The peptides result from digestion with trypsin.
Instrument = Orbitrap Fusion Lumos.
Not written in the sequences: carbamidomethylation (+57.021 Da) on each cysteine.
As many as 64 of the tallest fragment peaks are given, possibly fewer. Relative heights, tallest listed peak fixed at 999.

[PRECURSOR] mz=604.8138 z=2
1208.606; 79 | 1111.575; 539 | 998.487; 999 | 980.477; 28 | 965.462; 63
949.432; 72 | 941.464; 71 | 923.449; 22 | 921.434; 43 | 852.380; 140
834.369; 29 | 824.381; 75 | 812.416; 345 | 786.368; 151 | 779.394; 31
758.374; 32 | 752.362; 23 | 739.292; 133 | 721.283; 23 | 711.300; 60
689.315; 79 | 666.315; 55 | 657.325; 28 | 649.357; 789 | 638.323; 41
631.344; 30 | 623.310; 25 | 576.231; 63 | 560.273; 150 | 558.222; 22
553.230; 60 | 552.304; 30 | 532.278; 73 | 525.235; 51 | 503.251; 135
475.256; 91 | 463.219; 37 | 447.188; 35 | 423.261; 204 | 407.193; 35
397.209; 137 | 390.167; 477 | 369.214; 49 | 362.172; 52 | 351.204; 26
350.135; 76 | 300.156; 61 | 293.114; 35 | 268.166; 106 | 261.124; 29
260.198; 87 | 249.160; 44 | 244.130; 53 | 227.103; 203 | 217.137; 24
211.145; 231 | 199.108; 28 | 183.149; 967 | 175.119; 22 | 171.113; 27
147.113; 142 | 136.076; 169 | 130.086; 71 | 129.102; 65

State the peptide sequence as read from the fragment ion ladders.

Neutral precursor mass: 1207.613 Da, from m/z 604.8138 at charge 2+.

y ions: C-terminus first, starting mass water plus a proton (19.018):
y1 147.113: +128.095 = K
y2 260.198: +113.085 = L/I
y3 423.261: +163.063 = Y
y4 552.304: +129.043 = E
y5 649.357: +97.053 = P
y6 812.416: +163.059 = Y
y7 941.464: +129.048 = E
y8 998.487: +57.023 = G
y9 1111.575: +113.088 = L/I
Spacing between the final y ion and MH+: 97.05 = P

Starting from a proton (1.007), the b series reads from the N-terminus:
b2 211.145: +210.138 = possibly L/I + P
b3 268.166: +57.021 = G
b4 397.209: +129.043 = E
b5 560.273: +163.064 = Y
b6 657.325: +97.052 = P
b7 786.368: +129.043 = E
b8 949.432: +163.064 = Y
Last b -> MH+ - H2O (whole peptide): 241.18 = possibly K + L/I

Sequence matched: PLGEYPEYIK (theoretical mass 1207.612 Da). Note that the steps do not separate L from I.

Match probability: 0.99
Labelled peaks: y1-H2O (129.10) | y1-NH3 (130.09) | Imm-Y (136.08) | y1 (147.11) | LG internal (171.11) | a2 (183.15) | PE-CO internal (199.11) | b2 (211.15) | PE internal (227.10) | y2 (260.20) | YP internal (261.12) | b3 (268.17) | EY internal (293.11) | LGE internal (300.16) | GEY internal (350.14) | a4 (369.21) | EYP internal (390.17) | b4 (397.21) | y3 (423.26) | GEYP internal (447.19) | LGEY internal (463.22) | PEYI internal (503.25) | a5 (532.28) | y4 (552.30) | YPEY internal (553.23) | b5 (560.27) | y5-H2O (631.34) | y5 (649.36) | b6 (657.33) | a7 (758.37) | b7 (786.37) | y6 (812.42) | a8 (921.43) | y7-H2O (923.45) | y7 (941.46) | b8 (949.43) | y8-H2O (980.48) | y8 (998.49) | y9 (1111.58)